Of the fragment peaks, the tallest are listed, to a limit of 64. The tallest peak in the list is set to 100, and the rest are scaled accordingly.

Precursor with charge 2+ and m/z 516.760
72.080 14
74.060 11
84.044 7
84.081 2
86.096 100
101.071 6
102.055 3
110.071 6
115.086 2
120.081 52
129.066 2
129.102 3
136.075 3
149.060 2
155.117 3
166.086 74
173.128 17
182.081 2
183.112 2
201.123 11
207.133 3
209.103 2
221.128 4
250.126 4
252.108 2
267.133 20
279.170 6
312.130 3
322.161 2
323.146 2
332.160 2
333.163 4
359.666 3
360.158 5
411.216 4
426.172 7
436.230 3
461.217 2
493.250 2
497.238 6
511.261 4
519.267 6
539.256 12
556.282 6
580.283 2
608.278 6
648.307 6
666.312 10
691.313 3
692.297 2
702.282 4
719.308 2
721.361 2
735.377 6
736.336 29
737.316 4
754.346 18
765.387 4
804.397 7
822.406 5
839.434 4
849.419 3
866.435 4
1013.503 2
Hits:
  SSHNLQSIF, 99%
Mods: none
Explained intensity: 66%
Backbone bonds with an ion: 5 of 8
Observed mass: 1031.505 Da
Residues whose order the peaks leave open: S1-H3, Q6-S7
Fragment matches:
86.096	immonium L/I
166.086	y1
120.081	immonium F
736.336	b7-H2O
754.346	b7
173.128	int SI-CO
539.256	b5
201.123	int SI
84.044	immonium Q-NH3
426.172	b4
279.170	y2
101.071	immonium Q
110.071	immonium H
737.316	b7-NH3
511.261	a5
312.130	b3
849.419	b8-H2O
252.108	int HN
183.112	int SI-H2O
493.250	int HNLQ

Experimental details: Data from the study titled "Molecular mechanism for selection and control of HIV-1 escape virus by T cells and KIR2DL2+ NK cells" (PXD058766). Species listed for the study: Homo sapiens and Human immunodeficiency virus 1. HLA class I-peptide complexes immunoprecipitated with W6/32 from infected cells, acid-eluted, RP-HPLC pre-fractionated into odd/even pools; nanoLC C18 60 min gradient, Q Exactive HF-X DDA, HCD. Recorded for this sample: strain: CD4.221-C*12:02; material: B lymphoblastoid cells; treatment: HIV-1 NL4-3 infection; genotype: virus wild type; time: 3 days post infection; extract: HLA class I peptides (W6/32 immunoprecipitation); fraction: odd fraction pool. The peptides were measured without protease digestion.